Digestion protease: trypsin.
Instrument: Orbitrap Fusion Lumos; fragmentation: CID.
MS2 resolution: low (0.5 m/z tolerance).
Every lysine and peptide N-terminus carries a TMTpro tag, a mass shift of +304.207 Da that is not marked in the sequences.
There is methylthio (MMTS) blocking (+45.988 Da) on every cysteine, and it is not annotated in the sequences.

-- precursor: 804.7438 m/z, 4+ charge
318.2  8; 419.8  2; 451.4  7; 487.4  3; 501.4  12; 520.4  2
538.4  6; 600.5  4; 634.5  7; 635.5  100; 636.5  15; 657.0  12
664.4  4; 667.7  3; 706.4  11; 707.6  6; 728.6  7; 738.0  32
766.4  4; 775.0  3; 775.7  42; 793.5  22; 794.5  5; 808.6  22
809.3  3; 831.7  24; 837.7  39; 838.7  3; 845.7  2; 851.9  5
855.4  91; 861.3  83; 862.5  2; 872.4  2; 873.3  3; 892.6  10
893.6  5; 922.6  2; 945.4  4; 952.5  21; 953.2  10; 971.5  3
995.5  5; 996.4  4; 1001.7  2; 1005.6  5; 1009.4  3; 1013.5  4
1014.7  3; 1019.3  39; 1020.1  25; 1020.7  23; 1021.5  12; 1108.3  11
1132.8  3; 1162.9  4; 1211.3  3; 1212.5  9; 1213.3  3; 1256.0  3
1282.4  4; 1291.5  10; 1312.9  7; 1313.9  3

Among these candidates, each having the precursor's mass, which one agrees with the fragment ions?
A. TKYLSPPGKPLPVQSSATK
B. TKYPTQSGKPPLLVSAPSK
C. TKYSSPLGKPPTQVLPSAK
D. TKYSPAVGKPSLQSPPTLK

Answer: B
Matched b and y ions per candidate: 8 for A, 32 for B, 14 for C and 11 for D.

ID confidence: 0.99
Peak identities:
451.4 y1+
538.4 y2+
635.5 y3+
318.2 y3++
706.4 y4+
793.5 y5+
892.6 y6+
1005.6 y7+
1312.9 y10+
657.0 y10++
873.3 y11++
945.4 y13++
1009.4 y14++
1108.3 y16++
419.8 b2++
1001.7 b3+
501.4 b3++
952.5 b9++
738.0 b12+++
1162.9 b13++
775.7 b13+++
1212.5 b14++
808.6 b14+++
1256.0 b15++
837.7 b15+++
1291.5 b16++
861.3 b16+++
520.4 y2-H2O+
636.5 y3+ iso1
794.5 y5+ iso1
893.6 y6+ iso1
1313.9 y10+ iso1